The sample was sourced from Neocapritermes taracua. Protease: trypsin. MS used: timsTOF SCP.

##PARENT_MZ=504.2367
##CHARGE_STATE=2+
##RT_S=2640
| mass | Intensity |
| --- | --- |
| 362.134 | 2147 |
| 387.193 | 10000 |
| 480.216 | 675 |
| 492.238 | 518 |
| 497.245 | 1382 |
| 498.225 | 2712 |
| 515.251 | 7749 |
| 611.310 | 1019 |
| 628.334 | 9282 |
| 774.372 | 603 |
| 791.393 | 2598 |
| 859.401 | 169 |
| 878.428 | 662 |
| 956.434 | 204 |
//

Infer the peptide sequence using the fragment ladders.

Neutral mass 1006.459 Da (precursor m/z 504.2367, 2+).

Start at 19.018 (water plus a proton) and follow the y series from the C-terminus:
y? 387.193: +368.175 = a gap of unknown composition
y? 515.251: +128.058 = Q
y? 628.334: +113.083 = L/I
y? 791.393: +163.059 = Y
y? 878.428: +87.035 = S
From: last y ion; to: whole peptide (MH+); difference: 129.04 = E

Putting the steps together: ESYLQ{368.175}. This is not a full sequence. Any L could be I.

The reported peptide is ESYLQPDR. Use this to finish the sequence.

Gap 368.175 -> PDR (368.181)
The whole peptide comes to 1006.472 Da, against 1006.459 measured.

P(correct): 99%
What each peak is:
m/z 362.134: b3-H2O+
m/z 387.193: y3+
m/z 492.238: int. SYLQ
m/z 497.245: y4-H2O+
m/z 498.225: y4-NH3+
m/z 515.251: y4+
m/z 611.310: y5-NH3+
m/z 628.334: y5+
m/z 774.372: y6-NH3+
m/z 791.393: y6+
m/z 878.428: y7+